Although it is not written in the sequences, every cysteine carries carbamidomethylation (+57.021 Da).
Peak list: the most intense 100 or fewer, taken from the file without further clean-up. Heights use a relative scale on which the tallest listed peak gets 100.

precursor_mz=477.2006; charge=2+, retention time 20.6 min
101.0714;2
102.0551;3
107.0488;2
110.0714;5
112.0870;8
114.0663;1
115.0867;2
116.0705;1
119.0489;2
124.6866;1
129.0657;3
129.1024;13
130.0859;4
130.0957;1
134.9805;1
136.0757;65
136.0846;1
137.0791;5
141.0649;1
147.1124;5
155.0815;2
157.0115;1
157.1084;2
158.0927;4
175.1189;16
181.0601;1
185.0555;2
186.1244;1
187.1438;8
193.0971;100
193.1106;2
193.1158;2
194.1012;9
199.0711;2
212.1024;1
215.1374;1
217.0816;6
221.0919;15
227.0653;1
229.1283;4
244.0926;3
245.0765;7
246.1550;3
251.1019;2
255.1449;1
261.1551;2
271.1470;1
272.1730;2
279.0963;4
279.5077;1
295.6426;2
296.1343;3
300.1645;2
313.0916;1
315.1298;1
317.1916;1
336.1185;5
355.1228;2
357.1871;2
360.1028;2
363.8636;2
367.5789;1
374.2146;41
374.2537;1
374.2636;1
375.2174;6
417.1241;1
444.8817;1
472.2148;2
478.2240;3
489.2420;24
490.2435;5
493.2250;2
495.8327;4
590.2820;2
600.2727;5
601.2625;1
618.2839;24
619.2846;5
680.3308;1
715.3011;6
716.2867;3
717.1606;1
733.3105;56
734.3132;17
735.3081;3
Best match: GYDEN[Deamidated]GAAR, 0.99
PTMs: deamidation on N5
Chemical formula: C38H56N12O17
Error: -2.1 ppm
Explained intensity: 83%
Residues whose order the peaks leave open: G1-Y2
Interpreted peaks: {"193.0971": "a2", "136.0757": "imm Y", "733.3105": "y7", "374.2146": "y4", "489.2420": "y5", "618.2839": "y6", "734.3132": "y7 isotope", "175.1189": "y1", "221.0919": "b2", "194.1012": "a2 isotope", "112.0870": "imm R-NH3", "245.0765": "int(DE)", "217.0816": "int(DE-CO)", "375.2174": "y4 isotope", "715.3011": "y7-H2O", "490.2435": "y5 isotope", "137.0791": "imm Y isotope", "619.2846": "y6 isotope", "600.2727": "y6-H2O", "336.1185": "b3", "229.1283": "y2-NH3", "279.0963": "int(YD)", "158.0927": "y1-NH3", "102.0551": "imm E", "246.1550": "y2", "716.2867": "y7-NH3", "129.0657": "int(GA)", "244.0926": "int(N[Deamidated]GA)", "101.0714": "int(GA-CO)", "357.1871": "y4-NH3", "251.1019": "int(YD-CO)", "157.1084": "y1-H2O", "300.1645": "y3-NH3", "360.1028": "int(DEN[Deamidated])", "472.2148": "y5-NH3", "227.0653": "int(DE-H2O)", "317.1916": "y3", "417.1241": "int(DEN[Deamidated]G)", "601.2625": "y6-NH3", "315.1298": "int(N[Deamidated]GAA)"}

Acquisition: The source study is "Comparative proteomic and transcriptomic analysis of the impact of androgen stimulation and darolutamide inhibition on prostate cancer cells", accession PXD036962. Sampled organism(s): Homo sapiens. Conditions of this sample: strain: VCaP; material: prostate cancer cell line. Proteolysis: trypsin. Instrument and fragmentation method: Q Exactive Plus, HCD.